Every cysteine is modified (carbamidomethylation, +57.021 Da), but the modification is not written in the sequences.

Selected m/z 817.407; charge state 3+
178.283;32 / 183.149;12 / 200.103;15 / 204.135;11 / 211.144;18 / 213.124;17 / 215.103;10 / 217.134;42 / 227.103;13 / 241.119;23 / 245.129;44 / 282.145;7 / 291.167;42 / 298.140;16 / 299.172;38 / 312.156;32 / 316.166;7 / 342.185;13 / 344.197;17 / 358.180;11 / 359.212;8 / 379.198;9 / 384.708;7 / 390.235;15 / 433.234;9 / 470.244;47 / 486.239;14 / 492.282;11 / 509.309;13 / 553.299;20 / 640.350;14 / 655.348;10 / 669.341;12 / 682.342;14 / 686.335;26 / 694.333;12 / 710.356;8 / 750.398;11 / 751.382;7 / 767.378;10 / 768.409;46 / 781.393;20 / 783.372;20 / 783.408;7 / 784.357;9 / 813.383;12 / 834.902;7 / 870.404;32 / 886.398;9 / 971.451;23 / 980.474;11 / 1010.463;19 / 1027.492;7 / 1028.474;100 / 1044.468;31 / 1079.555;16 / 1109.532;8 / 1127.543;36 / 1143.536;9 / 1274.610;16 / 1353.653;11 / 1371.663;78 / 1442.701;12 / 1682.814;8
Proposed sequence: QAVPLMQP[+15.9949]ESP[+15.9949]IVGTGMEYVSGK
Confidence in the match: moderate, 80%
Other contenders: QAVPLM[+15.9949]QP[+15.9949]ESPIVGTGMEYVSGK - very low, 5%
Fragment matches (best match):
183.149  int PL-CO
200.103  b2
204.135  y2
211.144  int PL
282.145  b3-NH3
291.167  y3
299.172  b3
342.185  int PLM
379.198  b4-NH3
390.235  y4
470.244  int PLMQ
486.239  int LMQP[+15.9949]
492.282  b5-NH3
509.309  b5
553.299  y5
640.350  b6
682.342  y6
750.398  b7-H2O
751.382  b7-NH3
768.409  b7
813.383  y7
870.404  y8
971.451  y9
1010.463  y10-H2O
1028.474  y10
1109.532  y11-H2O
1127.543  y11

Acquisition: Experimental condition: organism: Bacillus subtilis; material: purified RNA polymerase complex; genotype: RNAP from helD and rpoE (delta) deletion strain; treatment: HelD added; extract: SEC-enriched crosslinked peptides; fraction: SEC fraction 7. Proteolytic enzyme: trypsin. Recorded on Orbitrap Fusion Lumos.